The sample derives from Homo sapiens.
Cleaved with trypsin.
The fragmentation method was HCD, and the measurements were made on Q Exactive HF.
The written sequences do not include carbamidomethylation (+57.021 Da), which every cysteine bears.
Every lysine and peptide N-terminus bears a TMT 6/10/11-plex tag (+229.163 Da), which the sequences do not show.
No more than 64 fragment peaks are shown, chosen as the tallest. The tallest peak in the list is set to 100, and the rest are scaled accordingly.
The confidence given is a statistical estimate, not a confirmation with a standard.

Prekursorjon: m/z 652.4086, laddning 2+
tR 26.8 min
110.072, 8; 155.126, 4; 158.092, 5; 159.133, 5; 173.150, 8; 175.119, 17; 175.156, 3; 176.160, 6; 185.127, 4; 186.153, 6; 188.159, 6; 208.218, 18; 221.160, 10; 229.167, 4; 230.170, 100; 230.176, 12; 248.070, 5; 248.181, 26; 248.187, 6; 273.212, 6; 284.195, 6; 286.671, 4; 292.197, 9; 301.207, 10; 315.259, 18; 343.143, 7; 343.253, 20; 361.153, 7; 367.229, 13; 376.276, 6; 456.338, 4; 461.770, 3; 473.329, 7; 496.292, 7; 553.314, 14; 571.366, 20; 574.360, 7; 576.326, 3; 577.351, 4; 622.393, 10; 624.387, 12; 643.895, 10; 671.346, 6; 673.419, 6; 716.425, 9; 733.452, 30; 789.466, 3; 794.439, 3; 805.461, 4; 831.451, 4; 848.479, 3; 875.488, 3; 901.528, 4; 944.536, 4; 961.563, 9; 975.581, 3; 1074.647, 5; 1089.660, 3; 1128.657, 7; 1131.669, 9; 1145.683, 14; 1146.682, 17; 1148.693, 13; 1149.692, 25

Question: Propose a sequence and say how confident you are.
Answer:
1. ILDSNKR (0.95)

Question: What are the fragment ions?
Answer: 158.09 = y1-NH3; 175.12 = y1; 230.17 = whole tag; 315.26 = a1; 343.25 = b1; 367.23 = y4(2+); 456.34 = b2; 571.37 = b3; 643.90 = p-NH3(2+); 716.43 = y4-NH3; 733.45 = y4; 831.45 = y5-NH3; 848.48 = y5; 944.54 = y6-NH3; 961.56 = y6

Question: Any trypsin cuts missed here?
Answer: 1, located after K6.